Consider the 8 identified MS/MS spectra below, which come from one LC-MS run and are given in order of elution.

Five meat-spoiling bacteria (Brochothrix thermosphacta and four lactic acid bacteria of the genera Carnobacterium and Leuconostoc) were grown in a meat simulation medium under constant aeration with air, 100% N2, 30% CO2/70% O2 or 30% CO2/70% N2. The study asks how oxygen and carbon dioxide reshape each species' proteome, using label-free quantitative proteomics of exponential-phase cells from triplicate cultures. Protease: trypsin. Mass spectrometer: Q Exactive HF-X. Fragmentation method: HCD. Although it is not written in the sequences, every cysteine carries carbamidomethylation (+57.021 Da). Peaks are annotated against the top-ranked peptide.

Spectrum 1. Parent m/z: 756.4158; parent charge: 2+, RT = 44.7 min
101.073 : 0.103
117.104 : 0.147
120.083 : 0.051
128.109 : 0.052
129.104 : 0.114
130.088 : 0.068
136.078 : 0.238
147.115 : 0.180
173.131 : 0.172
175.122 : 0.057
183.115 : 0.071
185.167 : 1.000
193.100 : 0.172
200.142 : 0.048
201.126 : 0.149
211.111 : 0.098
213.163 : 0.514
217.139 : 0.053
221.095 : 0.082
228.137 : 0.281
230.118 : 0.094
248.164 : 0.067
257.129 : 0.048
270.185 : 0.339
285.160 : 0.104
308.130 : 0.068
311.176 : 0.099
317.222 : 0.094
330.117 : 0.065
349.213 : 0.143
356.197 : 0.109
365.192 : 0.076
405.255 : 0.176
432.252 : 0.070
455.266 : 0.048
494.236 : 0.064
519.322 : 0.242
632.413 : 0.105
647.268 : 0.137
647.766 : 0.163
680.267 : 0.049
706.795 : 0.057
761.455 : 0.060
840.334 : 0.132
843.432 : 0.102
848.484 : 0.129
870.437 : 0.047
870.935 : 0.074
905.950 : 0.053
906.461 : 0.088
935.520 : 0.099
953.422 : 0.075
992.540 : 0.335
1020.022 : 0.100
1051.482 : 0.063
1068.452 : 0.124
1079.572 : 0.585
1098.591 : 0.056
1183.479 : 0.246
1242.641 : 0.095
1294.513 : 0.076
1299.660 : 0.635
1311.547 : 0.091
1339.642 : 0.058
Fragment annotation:
| m/z | ion |
|---|---|
| 147.115 | y1+ +K |
| 248.164 | y2+ +T |
| 349.213 | y3+ +T |
| 519.322 | y5+ +GL |
| 632.413 | y6+ +I |
| 761.455 | y7+ +E |
| 848.484 | y8+ +S |
| 935.520 | y9+ +S |
| 992.540 | y10+ +G |
| 1079.572 | y11+ +S |
| 1242.641 | y12+ +Y |
| 1299.660 | y13+ +G |
| 213.163 | b2+ +LV |
| 270.185 | b3+ +G |
| 129.104 | y1-H2O+ |
| 130.088 | y1-NH3+ |
| 185.167 | a2+ |
| 193.100 | int(GY-CO) |
| 221.095 | int(GY) |
| 308.130 | int(GYS) |
| 136.078 | imm. Y |
Proposed sequence: LVGYSGSSEIGLTTK
Estimated confidence: 0.99
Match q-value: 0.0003 | Precursor neutral mass: 1510.817 Da

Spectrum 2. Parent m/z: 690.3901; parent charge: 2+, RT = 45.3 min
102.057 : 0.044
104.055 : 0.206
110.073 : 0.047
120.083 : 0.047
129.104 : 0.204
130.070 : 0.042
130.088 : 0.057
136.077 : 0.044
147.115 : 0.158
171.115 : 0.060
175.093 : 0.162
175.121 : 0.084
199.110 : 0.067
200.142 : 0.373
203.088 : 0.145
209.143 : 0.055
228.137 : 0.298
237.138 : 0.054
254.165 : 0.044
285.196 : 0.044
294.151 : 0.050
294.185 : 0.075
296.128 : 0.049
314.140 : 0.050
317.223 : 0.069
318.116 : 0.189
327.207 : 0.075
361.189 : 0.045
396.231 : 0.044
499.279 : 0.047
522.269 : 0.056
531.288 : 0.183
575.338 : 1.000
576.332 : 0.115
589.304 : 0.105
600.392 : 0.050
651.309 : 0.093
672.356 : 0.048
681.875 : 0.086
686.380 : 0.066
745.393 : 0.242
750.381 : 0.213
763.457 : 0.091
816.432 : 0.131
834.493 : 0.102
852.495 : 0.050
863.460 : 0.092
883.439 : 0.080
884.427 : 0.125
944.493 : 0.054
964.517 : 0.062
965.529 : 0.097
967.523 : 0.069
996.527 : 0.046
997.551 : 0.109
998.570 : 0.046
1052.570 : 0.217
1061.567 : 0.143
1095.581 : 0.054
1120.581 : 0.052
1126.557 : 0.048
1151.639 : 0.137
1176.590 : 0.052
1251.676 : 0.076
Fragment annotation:
| m/z | ion |
|---|---|
| 147.115 | y1+ +K |
| 317.223 | y3+ +GL |
| 852.495 | y8+ |
| 967.523 | y9+ +D |
| 1095.581 | y10+ +Q |
| 1251.676 | y12+ +GV |
| 285.196 | b3+ +KGV |
| 1120.581 | b11+ |
| 129.104 | y1-H2O+ |
| 130.088 | y1-NH3+ |
| 396.231 | b4-NH3+ |
| 681.875 | p-NH3++ |
| 136.077 | imm. Y |
Proposed sequence: KGVQDYATSLGLK
Estimated confidence: 0.90
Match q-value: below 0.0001 | Precursor neutral mass: 1378.766 Da
Probably mixed in: MADPTIVEEVM[+15.9949]K (2+), giving b2+ 203.088, y2+ 294.151, b3+ 318.116, y4+ 522.269, y5+ 651.309, y6+ 750.381, y7+ 863.460, y8+ 964.517, y9+ 1061.567, y10+ 1176.590

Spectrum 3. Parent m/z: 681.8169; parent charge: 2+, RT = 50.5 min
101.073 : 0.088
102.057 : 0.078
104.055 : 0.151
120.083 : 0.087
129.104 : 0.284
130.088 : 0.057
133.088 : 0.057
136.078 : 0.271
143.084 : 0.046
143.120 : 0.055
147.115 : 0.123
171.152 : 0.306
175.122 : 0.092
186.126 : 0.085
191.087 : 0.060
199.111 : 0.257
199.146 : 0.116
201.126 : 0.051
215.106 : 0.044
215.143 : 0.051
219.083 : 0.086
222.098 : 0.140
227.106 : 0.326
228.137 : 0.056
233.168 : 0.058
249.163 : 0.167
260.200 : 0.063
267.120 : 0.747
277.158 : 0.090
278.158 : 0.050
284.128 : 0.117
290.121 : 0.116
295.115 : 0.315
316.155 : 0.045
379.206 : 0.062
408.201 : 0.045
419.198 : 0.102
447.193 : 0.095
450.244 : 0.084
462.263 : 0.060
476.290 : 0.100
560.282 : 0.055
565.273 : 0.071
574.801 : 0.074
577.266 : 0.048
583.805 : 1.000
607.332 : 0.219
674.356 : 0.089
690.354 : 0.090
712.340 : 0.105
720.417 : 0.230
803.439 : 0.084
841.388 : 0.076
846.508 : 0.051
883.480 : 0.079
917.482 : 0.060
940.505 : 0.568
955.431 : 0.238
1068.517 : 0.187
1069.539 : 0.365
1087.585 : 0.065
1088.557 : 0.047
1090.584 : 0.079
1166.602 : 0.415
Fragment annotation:
| m/z | ion |
|---|---|
| 147.115 | y1+ +K |
| 278.158 | y2+ +M |
| 379.206 | y3+ +T |
| 450.244 | y4+ +A |
| 565.273 | y5+ +D |
| 712.340 | y6+ +F |
| 841.388 | y7+ +E |
| 955.431 | y8+ +N |
| 1068.517 | y9+ +L |
| 295.115 | b2+ +MY |
| 408.201 | b3+ +L |
| 129.104 | y1-H2O+ |
| 130.088 | y1-NH3+ |
| 267.120 | a2+ |
| 102.057 | imm. E |
| 104.055 | imm. M |
| 120.083 | imm. F |
| 136.078 | imm. Y |
Proposed sequence: MYLNEFDATMK
Estimated confidence: 0.99
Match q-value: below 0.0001 | Precursor neutral mass: 1361.619 Da

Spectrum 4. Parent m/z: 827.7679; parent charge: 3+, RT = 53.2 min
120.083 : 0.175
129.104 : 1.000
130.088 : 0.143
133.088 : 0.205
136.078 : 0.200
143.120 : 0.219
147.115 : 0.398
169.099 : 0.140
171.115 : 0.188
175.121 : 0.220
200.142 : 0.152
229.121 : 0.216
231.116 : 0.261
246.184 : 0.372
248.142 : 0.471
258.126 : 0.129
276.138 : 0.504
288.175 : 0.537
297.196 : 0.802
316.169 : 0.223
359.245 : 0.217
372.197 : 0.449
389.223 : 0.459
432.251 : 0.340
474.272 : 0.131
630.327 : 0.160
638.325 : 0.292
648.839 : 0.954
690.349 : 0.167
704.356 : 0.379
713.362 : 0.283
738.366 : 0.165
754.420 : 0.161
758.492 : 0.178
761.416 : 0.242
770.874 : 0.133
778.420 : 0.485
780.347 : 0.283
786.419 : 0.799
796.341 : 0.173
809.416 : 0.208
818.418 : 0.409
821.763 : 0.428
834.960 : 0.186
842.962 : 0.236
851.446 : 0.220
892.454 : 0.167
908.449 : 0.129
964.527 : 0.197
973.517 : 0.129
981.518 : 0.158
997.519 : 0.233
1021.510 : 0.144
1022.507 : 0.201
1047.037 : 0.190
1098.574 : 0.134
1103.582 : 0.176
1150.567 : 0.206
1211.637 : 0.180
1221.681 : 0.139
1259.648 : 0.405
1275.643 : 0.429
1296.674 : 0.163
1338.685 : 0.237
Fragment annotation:
| m/z | ion |
|---|---|
| 147.115 | y1+ +K |
| 246.184 | y2+ +V |
| 432.251 | y4+ +GE |
| 761.416 | y7+ +TID |
| 1275.643 | y12+ |
| 638.325 | y12++ |
| 786.419 | y15++ +PAK |
| 842.962 | y16++ +L |
| 981.518 | y18++ +NY |
| 1047.037 | y19++ +M |
| 1103.582 | y20++ +L |
| 276.138 | b2+ +QF |
| 389.223 | b3+ +L |
| 129.104 | y1-H2O+ |
| 130.088 | y1-NH3+ |
| 1211.637 | y12-CH4SO+ |
| 754.420 | y15-CH4SO++ |
| 258.126 | b2-H2O+ |
| 372.197 | b3-NH3+ |
| 780.347 | b6-NH3+ |
| 892.454 | b7-H2O+ |
| 248.142 | a2+ |
| 821.763 | p-H2O+++ |
| 297.196 | int(PAK) |
| 120.083 | imm. F |
| 136.078 | imm. Y |
Proposed sequence: QFLMNYLPAKPGNM[+15.9949]VTIDGEVK
Estimated confidence: 0.85
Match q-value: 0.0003 | Precursor neutral mass: 2480.282 Da

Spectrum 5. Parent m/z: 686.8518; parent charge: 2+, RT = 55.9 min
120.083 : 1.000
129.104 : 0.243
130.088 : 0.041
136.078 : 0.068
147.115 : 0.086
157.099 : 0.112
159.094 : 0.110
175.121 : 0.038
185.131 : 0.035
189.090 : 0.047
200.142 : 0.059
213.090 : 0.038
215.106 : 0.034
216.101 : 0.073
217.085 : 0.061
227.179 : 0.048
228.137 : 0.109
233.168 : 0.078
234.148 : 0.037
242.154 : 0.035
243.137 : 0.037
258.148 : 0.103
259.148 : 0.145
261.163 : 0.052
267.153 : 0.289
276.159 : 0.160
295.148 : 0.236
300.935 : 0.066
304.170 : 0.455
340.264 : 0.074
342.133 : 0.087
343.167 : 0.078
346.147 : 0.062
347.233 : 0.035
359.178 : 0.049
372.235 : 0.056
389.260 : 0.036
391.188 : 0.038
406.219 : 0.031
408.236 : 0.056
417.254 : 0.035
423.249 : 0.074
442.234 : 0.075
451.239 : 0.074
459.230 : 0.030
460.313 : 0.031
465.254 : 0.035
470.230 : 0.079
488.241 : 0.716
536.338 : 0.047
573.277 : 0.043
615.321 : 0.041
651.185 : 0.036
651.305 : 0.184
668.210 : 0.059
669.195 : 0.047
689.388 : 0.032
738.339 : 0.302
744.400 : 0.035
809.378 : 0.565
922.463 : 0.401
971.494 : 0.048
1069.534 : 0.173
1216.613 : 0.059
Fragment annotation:
| m/z | ion |
|---|---|
| 147.115 | y1+ +K |
| 276.159 | y2+ +E |
| 391.188 | y3+ +D |
| 488.241 | y4+ +P |
| 651.305 | y5+ +Y |
| 738.339 | y6+ +S |
| 809.378 | y7+ +A |
| 922.463 | y8+ +L |
| 1069.534 | y9+ +F |
| 1216.613 | y10+ +F |
| 157.099 | b2+ +GV |
| 304.170 | b3+ +F |
| 451.239 | b4+ +F |
| 130.088 | y1-NH3+ |
| 258.148 | y2-H2O+ |
| 470.230 | y4-H2O+ |
| 129.104 | a2+ |
| 185.131 | int(LA) |
| 213.090 | int(PD) |
| 233.168 | int(FL-CO) |
| 261.163 | int(FL) |
| 267.153 | int(FF-CO) |
| 295.148 | int(FF) |
| 342.133 | int(PDE) |
| 408.236 | int(FFL) |
| 120.083 | imm. F |
| 136.078 | imm. Y |
Proposed sequence: GVFFLASYPDEK
Estimated confidence: 0.99
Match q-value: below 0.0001 | Precursor neutral mass: 1371.689 Da

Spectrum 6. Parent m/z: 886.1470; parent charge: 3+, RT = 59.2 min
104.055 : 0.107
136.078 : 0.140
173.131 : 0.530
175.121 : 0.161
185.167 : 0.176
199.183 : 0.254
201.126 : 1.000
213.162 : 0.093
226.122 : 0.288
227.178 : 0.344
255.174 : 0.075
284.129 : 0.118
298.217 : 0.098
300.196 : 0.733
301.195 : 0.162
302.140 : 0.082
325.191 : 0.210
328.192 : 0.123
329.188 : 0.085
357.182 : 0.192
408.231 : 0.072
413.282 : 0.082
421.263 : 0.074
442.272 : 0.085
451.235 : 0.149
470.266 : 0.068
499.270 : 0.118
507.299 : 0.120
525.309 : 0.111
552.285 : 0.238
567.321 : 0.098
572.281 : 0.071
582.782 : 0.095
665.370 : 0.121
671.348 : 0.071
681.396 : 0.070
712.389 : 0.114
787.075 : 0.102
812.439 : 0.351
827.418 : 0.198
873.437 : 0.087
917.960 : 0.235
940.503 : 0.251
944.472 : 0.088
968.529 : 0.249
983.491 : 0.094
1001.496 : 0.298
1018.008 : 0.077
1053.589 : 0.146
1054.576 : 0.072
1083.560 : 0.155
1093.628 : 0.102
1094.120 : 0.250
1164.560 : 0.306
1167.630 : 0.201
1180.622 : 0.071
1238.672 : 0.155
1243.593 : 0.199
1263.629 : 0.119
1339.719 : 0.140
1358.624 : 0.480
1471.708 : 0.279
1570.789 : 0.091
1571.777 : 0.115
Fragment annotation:
| m/z | ion |
|---|---|
| 499.270 | y4+ |
| 873.437 | y7+ +TCI |
| 944.472 | y8+ +A |
| 1001.496 | y9+ +G |
| 1164.560 | y10+ +Y |
| 582.782 | y10++ |
| 1263.629 | y11+ +V |
| 917.960 | y16++ |
| 1018.008 | y18++ +TV |
| 787.075 | y21+++ +PQV |
| 227.178 | b2+ +II |
| 298.217 | b3+ +A |
| 983.491 | y9-H2O+ |
| 199.183 | a2+ |
| 325.191 | int(PQV) |
| 329.188 | int(QVT) |
| 525.309 | int(PQVTV) |
| 572.281 | int(PTEML) |
| 671.348 | int(PTEMLV) |
| 104.055 | imm. M |
| 136.078 | imm. Y |
Proposed sequence: IIAPQVTVPTEMLVYGATCIHQSK
Estimated confidence: 0.90
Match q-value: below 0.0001 | Precursor neutral mass: 2655.419 Da
Probably mixed in: TVVIDCDGVFLTFER (2+), giving y1+ 175.121, b2+ 201.126, b3+ 300.196, b4+ 413.282, y3+ 451.235, y4+ 552.285, y5+ 665.370, y6+ 812.439, y8+ 968.529, y9+ 1083.560, y10+ 1243.593, y11+ 1358.624, y12+ 1471.708

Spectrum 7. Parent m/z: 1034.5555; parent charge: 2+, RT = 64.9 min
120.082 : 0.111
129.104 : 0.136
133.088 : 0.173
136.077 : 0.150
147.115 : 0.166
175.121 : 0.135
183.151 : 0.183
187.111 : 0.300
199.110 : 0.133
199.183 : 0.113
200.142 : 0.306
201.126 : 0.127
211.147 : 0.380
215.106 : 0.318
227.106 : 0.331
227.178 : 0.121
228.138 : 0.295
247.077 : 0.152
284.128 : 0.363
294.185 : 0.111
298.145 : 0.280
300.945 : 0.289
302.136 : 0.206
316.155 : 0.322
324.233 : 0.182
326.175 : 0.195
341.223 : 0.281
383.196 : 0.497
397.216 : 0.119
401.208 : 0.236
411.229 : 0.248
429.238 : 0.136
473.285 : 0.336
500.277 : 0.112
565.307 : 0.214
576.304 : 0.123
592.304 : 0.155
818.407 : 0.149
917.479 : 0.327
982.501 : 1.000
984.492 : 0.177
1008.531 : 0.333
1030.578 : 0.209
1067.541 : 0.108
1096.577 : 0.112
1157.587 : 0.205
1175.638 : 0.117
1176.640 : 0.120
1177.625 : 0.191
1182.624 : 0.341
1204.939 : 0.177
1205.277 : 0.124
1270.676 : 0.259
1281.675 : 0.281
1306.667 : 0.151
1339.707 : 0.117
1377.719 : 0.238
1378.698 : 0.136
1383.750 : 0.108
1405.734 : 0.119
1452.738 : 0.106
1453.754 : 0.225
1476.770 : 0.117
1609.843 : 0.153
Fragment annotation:
| m/z | ion |
|---|---|
| 147.115 | y1+ +K |
| 576.304 | y6+ |
| 818.407 | y8+ +NQ |
| 917.479 | y9+ +V |
| 1030.578 | y10+ +I |
| 1177.625 | y11+ +F |
| 1306.667 | y12+ +E |
| 1377.719 | y13+ +A |
| 1476.770 | y14+ +V |
| 215.106 | b2+ +DV |
| 316.155 | b3+ +T |
| 429.238 | b4+ +I |
| 592.304 | b5+ +Y |
| 129.104 | y1-H2O+ |
| 401.208 | y4-NH3+ |
| 298.145 | b3-H2O+ |
| 411.229 | b4-H2O+ |
| 187.111 | a2+ |
| 120.082 | imm. F |
| 136.077 | imm. Y |
Proposed sequence: DVTIYVAEFIVNQGTAAEK
Estimated confidence: 0.90
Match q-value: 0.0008 | Precursor neutral mass: 2067.096 Da

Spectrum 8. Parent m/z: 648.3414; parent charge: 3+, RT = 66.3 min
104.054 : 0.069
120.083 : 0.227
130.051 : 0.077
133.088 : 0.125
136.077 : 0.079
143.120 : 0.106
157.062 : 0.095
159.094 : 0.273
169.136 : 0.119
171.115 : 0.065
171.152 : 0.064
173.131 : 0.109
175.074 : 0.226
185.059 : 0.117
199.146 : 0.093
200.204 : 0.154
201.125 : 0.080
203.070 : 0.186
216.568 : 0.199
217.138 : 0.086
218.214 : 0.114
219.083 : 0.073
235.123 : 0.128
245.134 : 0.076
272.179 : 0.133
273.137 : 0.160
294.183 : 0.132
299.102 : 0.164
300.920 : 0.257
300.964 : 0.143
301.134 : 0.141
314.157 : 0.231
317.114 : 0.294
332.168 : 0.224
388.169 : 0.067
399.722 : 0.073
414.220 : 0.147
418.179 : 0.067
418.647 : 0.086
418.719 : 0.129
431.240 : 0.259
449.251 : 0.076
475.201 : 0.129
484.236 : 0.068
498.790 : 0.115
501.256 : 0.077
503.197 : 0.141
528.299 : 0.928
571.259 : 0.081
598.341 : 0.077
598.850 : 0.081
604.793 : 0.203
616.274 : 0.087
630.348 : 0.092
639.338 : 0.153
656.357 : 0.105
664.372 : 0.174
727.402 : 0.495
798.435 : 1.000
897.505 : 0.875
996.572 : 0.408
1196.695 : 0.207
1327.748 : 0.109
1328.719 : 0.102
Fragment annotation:
| m/z | ion |
|---|---|
| 294.183 | y2+ +FK |
| 431.240 | y3+ +H |
| 528.299 | y4+ +P |
| 656.357 | y5+ +Q |
| 727.402 | y6+ +A |
| 798.435 | y7+ +A |
| 399.722 | y7++ |
| 897.505 | y8+ +V |
| 449.251 | y8++ |
| 996.572 | y9+ +V |
| 498.790 | y9++ |
| 1196.695 | y11+ +SI |
| 598.850 | y11++ |
| 1327.748 | y12+ +M |
| 664.372 | y12++ |
| 203.070 | b2+ +DS |
| 317.114 | b3+ +N |
| 503.197 | b4+ +W |
| 616.274 | b5+ +L |
| 414.220 | y3-NH3+ |
| 639.338 | y5-NH3+ |
| 185.059 | b2-H2O+ |
| 299.102 | b3-H2O+ |
| 175.074 | a2+ |
| 475.201 | a4+ |
| 143.120 | int(VA-CO) |
| 171.115 | int(VA) |
| 171.152 | int(VV-CO) |
| 173.131 | int(SI-CO) |
| 199.146 | int(VV) |
| 201.125 | int(SI) |
| 217.138 | int(LM-CO) |
| 219.083 | int(MS) |
| 235.123 | int(PH) |
| 245.134 | int(LM) |
| 273.137 | int(NW-CO) |
| 301.134 | int(NW) |
| 314.157 | int(LMS-H2O) |
| 332.168 | int(LMS) |
| 104.054 | imm. M |
| 120.083 | imm. F |
| 159.094 | imm. W |
Proposed sequence: DSNWLMSIVVAAQPHFK
Estimated confidence: 0.99
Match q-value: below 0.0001 | Precursor neutral mass: 1942.002 Da